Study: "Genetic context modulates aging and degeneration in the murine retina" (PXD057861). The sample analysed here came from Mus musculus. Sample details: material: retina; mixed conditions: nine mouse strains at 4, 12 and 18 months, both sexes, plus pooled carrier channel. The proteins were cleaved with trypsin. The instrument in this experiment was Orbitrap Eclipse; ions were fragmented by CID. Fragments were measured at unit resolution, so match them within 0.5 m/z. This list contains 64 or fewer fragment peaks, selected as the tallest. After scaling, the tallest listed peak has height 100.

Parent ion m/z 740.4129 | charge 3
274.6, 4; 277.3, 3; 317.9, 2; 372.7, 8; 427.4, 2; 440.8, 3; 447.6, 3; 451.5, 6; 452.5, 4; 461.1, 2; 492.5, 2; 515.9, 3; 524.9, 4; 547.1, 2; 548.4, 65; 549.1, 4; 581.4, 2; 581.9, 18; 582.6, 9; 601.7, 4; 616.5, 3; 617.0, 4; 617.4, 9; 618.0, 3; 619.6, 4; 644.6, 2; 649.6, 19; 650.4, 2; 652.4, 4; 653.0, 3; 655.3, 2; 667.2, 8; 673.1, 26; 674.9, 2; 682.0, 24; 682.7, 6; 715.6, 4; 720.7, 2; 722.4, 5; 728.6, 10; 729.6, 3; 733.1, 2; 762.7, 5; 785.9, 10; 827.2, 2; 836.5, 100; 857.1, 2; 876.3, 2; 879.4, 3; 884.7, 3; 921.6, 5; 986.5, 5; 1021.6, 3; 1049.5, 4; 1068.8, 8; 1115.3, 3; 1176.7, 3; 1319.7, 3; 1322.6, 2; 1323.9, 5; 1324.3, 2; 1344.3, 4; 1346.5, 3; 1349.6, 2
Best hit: (tmtpro)-PNFEEFFEILTPK(tmtpro)
Match probability: 99%
Competing matches: nothing close
Chemical formula: C94[13C]14H161N17[15N]4O28 | Calculated monoisotopic mass: 2218.2171 Da | Error: -0.1 ppm | Backbone bonds with an ion: 7 of 12 | Observed mass: 2218.217 Da | Order taken from the database: P1-E5, F7-E8
Assignments:
b11²⁺	836.5
y2	548.4
b8²⁺	673.1
y3	649.6
b10²⁺	785.9
b6	1068.8
y1	451.5
y4	762.7
b5	921.6